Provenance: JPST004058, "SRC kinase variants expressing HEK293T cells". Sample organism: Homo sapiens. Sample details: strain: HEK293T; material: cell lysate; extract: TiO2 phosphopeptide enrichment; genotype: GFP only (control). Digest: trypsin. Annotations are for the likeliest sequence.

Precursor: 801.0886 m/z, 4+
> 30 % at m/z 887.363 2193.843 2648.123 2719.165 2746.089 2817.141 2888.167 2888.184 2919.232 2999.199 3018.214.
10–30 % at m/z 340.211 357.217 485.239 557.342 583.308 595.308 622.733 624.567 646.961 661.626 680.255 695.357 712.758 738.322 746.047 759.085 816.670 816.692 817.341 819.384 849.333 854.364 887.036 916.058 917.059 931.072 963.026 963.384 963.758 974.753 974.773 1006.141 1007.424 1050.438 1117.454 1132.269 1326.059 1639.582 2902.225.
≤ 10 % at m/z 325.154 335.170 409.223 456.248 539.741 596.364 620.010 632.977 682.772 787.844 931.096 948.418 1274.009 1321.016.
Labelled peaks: 819.384 is y6, 948.418 is y7, 622.733 is y9 2+, 680.255 is y10 2+, 1639.582 is y12, 2193.843 is y17, 849.333 is y20 3+, 887.036 is y21 3+, 2746.089 is y22, 2817.141 is y23, 2888.167 is y24, 963.384 is y24 3+, 456.248 is b5, 1321.016 is b23 2+, 2648.123 is y22-H3PO4, 2719.165 is y23-H3PO4, 2919.232 is y25-H3PO4, 2999.199 is y25-H2O
Proposed peptide: ALEAASLSQHPPSLC[Carbamidomethyl]IS[Phospho]DS[Phospho]EEEEEERK
Estimated probability: 0.45
Lower-ranked matches: ALEAASLS[Phospho]QHPPSLC[Carbamidomethyl]ISDS[Phospho]EEEEEERK 0.20; ALEAAS[Phospho]LSQHPPSLC[Carbamidomethyl]ISDS[Phospho]EEEEEERK 0.15; ALEAASLSQHPPS[Phospho]LC[Carbamidomethyl]ISDS[Phospho]EEEEEERK 0.10
The peaks do not settle the modification site.
Protein match: Ribosomal RNA-processing protein 8 (RRP8, O43159); Protein positions: 46-72; Precursor neutral mass: 3200.325 Da